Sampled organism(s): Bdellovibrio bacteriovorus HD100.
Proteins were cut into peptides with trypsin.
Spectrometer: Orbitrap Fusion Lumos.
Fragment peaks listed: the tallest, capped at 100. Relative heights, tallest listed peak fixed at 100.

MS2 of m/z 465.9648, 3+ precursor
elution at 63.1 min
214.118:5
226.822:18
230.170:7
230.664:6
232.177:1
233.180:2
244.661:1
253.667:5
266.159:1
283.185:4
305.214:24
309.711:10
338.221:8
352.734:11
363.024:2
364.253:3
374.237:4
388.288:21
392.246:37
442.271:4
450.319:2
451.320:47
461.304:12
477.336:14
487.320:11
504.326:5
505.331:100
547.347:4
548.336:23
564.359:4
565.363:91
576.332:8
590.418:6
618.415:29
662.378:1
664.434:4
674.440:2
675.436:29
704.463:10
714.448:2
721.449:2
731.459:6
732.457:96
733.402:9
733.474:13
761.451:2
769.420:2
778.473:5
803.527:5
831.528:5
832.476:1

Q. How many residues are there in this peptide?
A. 8 residues long.

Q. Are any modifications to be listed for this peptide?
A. Yes (a TMTpro tag on the N-terminus and a TMTpro tag on K8).

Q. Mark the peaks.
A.
y(1) +K[TMTpro]: 451.320
y(2) +N: 565.363
y(2)++: 283.185
y(3) +V: 664.434
y(4) +G: 721.449
y(5) +G: 778.473
b(1) +[TMTpro]-S: 392.246
b(2) +L: 505.331
b(3) +L: 618.415
b(4) +G: 675.436
b(5) +G: 732.457
b(6) +V: 831.528
y(2)-NH3: 548.336
y(5)-NH3: 761.451
b(2)-H2O: 487.320
b(5)-H2O: 714.448
a(1): 364.253
a(2): 477.336
a(3): 590.418
a(5): 704.463
a(6): 803.527
VN internal: 214.118
whole tag: 305.214

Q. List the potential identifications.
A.
  [TMTpro]-SLLGGVNK[TMTpro]: confident

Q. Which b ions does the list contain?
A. b1, b2, b3, b4, b5 and b6.

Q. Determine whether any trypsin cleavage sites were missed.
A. The peptide contains none.

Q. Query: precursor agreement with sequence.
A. The m/z should be 465.9654 in theory, so the error is -1.2 ppm.